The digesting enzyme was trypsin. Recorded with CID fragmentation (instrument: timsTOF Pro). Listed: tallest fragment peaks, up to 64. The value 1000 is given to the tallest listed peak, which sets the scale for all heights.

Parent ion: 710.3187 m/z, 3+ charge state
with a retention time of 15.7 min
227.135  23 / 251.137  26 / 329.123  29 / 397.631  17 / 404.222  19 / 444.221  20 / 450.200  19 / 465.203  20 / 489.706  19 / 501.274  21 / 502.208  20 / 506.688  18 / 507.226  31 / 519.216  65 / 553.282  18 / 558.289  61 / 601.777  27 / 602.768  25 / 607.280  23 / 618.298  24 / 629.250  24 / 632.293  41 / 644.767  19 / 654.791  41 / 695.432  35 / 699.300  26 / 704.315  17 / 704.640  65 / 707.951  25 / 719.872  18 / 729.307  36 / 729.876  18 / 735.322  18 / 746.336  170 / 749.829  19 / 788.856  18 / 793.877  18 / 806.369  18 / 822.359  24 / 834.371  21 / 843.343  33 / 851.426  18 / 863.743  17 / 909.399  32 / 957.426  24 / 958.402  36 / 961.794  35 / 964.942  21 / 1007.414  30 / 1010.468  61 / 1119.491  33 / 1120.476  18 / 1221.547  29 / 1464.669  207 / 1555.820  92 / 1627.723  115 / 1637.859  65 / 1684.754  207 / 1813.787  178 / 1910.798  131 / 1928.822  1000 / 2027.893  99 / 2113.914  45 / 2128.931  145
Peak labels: nothing assigned
Shortlist: no peptide assigned
Observed mass: 2127.934 Da